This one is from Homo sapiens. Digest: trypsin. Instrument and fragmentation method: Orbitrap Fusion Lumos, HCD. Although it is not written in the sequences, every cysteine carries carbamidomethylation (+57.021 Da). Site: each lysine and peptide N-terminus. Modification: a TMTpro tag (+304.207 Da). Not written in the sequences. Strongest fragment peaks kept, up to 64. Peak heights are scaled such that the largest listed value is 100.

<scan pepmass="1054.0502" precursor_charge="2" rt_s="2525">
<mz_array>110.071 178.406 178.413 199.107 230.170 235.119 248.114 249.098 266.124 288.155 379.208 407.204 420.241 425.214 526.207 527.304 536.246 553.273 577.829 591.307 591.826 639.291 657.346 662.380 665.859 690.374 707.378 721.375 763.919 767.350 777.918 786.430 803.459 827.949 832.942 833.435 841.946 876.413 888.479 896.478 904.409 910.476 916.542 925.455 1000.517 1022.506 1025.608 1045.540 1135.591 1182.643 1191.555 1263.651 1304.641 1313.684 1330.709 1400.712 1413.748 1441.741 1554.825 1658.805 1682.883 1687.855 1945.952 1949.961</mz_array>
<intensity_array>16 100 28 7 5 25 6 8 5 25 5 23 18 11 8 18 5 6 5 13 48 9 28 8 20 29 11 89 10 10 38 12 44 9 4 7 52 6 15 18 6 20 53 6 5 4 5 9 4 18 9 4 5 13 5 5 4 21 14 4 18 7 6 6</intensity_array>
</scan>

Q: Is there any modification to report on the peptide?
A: Nope.

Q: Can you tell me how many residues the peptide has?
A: It has 16 residues.

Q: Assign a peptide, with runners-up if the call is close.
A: DGNVLLHEMQIQHPTA - almost certain, 99%

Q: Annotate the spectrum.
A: y3+ (288.16), y4+ (425.21), y5+ (553.27), y8+ (925.46), y10+ (1191.56), y11+ (1304.64), y15+ (1687.86), b1+ (420.24), b3+ (591.31), b4+ (690.37), b5+ (803.46), b6+ (916.54), b8+ (1182.64), b8++ (591.83), b9+ (1313.68), b9++ (657.35), b10+ (1441.74), b10++ (721.38), b11+ (1554.83), b11++ (777.92), b12+ (1682.88), b12++ (841.95), b13++ (910.48), y4-H2O+ (407.20), y5-NH3+ (536.25), b5-NH3+ (786.43), b12-H2O++ (832.94), b12-NH3++ (833.44), b15-H2O++ (1000.52), a4+ (662.38), a10+ (1413.75), precursor-NH3++ (1045.54), int(PT) (199.11), int(HP) (235.12), int(QH) (266.12), int(IQH) (379.21), int(HEMQ) (526.21), H immonium (110.07)